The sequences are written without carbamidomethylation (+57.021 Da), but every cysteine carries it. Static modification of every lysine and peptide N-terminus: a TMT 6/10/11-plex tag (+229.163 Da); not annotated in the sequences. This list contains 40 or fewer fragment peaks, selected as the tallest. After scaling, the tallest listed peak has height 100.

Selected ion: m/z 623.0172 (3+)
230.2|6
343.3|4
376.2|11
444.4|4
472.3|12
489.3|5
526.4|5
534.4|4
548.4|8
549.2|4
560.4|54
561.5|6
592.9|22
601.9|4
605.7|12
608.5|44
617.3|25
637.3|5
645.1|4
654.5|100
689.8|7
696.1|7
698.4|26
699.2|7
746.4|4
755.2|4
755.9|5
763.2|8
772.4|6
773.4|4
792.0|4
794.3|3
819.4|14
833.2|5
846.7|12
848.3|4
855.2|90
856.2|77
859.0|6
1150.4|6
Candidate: LEICNLTPDALK + a sodium ion in place of a proton (+21.982 Da) (site open) - good
Protein: Calpain-1 catalytic subunit (CAPN1, P07384); Measured neutral mass: 1866.030 Da
Annotation: y1 (376.2); y2 (489.3); y3 (560.4); y5 (794.3); y10++ (698.4); y11++ (763.2); b1 (343.3); b2 (472.3); b9++ (654.5); b11++ (746.4); parent-H2O+++ (617.3); y3 isotope (561.5)

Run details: Material from Homo sapiens was analysed. Recorded for this sample: material: cell line lysate. Enzyme: trypsin. Fragmentation by CID; spectra measured on Orbitrap Fusion. MS2 resolution: low (0.5 m/z tolerance).